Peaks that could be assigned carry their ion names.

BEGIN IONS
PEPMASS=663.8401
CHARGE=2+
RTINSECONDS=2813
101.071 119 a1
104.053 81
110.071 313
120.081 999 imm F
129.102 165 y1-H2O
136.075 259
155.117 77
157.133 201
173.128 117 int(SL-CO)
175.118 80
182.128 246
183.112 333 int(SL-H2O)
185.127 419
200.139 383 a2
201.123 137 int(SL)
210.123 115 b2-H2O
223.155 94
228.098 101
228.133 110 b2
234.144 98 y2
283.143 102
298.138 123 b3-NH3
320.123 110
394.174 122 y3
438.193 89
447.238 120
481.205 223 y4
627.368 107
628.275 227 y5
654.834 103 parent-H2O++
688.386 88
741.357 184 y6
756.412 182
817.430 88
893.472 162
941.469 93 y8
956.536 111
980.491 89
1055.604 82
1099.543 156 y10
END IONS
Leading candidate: QVSASLLFSC(+57.02)SK - 0.99
Mods: carbamidomethylation on C10 | Calculated monoisotopic mass: 1325.6649 Da | Bonds covered: 7 of 11 | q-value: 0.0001 | Organism: Homo sapiens | Precursor neutral mass: 1325.666 Da | Order taken from the database: Q1-V2, S3-A4, S5-L6, S11-K12

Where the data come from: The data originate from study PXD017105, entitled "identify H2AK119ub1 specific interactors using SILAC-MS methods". The specimen is from Homo sapiens. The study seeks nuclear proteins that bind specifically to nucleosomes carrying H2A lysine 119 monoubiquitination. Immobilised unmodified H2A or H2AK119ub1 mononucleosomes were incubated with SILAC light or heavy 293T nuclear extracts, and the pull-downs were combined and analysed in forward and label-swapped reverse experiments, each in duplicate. Recorded for this sample: strain: HEK293T; material: nuclear extract pull-down; extract: mononucleosome pull-down, in-gel digest; bait: H2AK119ub1 mononucleosome and unmodified H2A mononucleosome mixed. The digest was prepared with trypsin. Acquisition details: instrument Q Exactive, fragmentation HCD.